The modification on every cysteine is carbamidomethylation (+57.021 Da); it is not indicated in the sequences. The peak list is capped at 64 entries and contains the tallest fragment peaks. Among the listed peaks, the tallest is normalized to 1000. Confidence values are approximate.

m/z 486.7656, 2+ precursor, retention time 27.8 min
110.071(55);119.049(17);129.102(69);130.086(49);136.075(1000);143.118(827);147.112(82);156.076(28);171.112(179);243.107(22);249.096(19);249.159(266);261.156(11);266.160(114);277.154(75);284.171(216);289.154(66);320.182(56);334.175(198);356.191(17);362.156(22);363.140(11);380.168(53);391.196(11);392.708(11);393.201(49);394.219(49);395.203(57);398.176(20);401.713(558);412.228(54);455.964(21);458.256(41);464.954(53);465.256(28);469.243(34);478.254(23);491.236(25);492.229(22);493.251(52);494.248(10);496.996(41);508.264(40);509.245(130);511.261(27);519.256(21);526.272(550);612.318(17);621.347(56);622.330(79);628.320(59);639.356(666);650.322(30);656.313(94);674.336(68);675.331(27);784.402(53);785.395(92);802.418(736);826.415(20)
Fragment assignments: 147.112 -> y1 +K; 284.171 -> y2 +H; 412.228 -> y3 +Q; 526.272 -> y4 +N; 639.356 -> y5 +L; 320.182 -> y5(2+); 802.418 -> y6 +Y; 401.713 -> y6(2+); 458.256 -> y7(2+) +L; 171.112 -> b2 +GL; 334.175 -> b3 +Y; 826.415 -> b7; 129.102 -> y1-H2O; 130.086 -> y1-NH3; 266.160 -> y2-H2O; 394.219 -> y3-H2O; 395.203 -> y3-NH3; 508.264 -> y4-H2O; 509.245 -> y4-NH3; 622.330 -> y5-NH3; 785.395 -> y6-NH3; 393.201 -> y6-NH3(2+); 143.118 -> a2; 478.254 -> parent-NH3(2+); 243.107 -> int(NQ); 249.159 -> int(LY-CO); 277.154 -> int(LY); 356.191 -> int(LNQ); 380.168 -> int(NQH); 391.196 -> int(YLN); 493.251 -> int(LNQH); 519.256 -> int(YLNQ); 110.071 -> Imm-H; 136.075 -> Imm-Y
ID: GLYLNQHK
Reliability: confident, 99%
Modified residues: none
Chemical formula: C44H69N13O12
Mass error: -2.3 ppm
Explained intensity: 88%
Organism: Homo sapiens
Measured neutral mass: 971.517 Da
Order not shown by the fragments: none

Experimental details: The sample derives from Homo sapiens. Protein digestion was performed with trypsin. The fragments were produced by HCD.